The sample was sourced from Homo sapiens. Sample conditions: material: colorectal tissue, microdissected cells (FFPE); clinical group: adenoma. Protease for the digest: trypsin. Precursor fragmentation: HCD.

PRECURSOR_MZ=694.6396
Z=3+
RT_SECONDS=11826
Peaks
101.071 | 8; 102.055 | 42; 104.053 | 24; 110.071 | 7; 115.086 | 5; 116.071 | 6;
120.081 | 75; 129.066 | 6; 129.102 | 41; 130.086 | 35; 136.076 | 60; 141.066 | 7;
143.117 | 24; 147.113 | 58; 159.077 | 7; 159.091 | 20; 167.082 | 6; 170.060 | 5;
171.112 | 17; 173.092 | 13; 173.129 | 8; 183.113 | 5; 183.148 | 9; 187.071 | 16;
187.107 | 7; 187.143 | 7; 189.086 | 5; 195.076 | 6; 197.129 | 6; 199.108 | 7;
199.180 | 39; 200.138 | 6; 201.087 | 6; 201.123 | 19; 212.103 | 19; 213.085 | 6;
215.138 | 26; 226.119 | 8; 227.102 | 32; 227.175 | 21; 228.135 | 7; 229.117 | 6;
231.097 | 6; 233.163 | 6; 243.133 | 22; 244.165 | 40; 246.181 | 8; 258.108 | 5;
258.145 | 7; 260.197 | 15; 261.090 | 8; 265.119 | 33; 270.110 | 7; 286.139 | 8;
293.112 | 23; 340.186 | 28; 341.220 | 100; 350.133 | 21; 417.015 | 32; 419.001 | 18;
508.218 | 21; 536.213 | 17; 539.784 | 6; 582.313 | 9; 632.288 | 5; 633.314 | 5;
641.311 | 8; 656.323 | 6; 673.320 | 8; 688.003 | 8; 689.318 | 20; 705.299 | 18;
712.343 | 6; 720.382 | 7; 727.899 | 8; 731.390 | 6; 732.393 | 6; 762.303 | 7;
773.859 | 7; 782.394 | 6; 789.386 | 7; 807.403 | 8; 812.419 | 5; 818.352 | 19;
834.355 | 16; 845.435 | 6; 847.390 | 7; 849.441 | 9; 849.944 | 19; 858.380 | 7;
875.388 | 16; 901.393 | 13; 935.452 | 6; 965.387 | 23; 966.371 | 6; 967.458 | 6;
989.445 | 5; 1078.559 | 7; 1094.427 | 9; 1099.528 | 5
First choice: YEGWPELLEM(ox)EGC(cam)MPPK (strong)
Modified residues: oxidation on M10 and carbamidomethylation on C13; Molecular formula: C92H136N20O29S3; Calculated monoisotopic mass: 2080.8944 Da; Intensity explained: 46%
Annotated peaks: 102.055 [imm E] | 104.053 [imm M] | 129.102 [y1-H2O] | 130.086 [y1-NH3] | 136.076 [imm Y] | 147.113 [y1] | 159.091 [imm W] | 171.112 [y3(2+)] | 244.165 [y2] | 265.119 [a2] | 293.112 [b2] | 340.186 [int PEL] | 341.220 [y3] | 350.133 [b3] | 508.218 [a4] | 536.213 [b4] | 582.313 [int PELLE] | 632.288 [y5] | 762.303 [b6] | 818.352 [y7] | 858.380 [y14-NH3(2+)] | 875.388 [b7] | 901.393 [y8-CH4SO] | 965.387 [y8] | 1094.427 [y9]